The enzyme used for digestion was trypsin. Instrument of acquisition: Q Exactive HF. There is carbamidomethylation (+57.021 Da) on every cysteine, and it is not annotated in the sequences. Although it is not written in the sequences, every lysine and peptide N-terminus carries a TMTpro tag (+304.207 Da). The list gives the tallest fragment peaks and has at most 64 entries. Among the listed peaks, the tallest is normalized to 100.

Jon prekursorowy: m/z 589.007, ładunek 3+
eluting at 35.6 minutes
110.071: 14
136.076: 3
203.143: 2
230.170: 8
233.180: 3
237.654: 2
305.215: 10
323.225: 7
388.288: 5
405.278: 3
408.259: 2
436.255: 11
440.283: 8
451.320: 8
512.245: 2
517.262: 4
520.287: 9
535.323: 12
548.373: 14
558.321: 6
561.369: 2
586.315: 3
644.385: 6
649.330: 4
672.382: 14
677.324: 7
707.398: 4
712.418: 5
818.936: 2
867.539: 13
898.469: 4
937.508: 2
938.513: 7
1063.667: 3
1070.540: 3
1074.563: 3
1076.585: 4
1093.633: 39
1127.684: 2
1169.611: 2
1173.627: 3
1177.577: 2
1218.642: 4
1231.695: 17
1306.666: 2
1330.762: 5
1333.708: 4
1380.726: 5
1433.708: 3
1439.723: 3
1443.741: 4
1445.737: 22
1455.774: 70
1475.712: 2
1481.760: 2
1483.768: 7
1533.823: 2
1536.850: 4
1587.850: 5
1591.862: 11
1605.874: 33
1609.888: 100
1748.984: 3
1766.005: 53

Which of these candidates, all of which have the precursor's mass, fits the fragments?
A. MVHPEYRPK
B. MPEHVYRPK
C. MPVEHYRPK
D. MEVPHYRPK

Selected: A, MVHPEYRPK. The number of matched b and y ions is 8 for A, 5 for B, 5 for C and 5 for D.

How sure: secure, 99%
Peak assignments: 110.071: immonium H | 136.076: immonium Y | 305.215: tag ion | 408.259: a1 | 436.255: b1 | 451.320: y1 | 535.323: b2 | 548.373: y2 | 644.385: a3 | 672.382: b3 | 867.539: y4 | 898.469: b5 | 1093.633: y6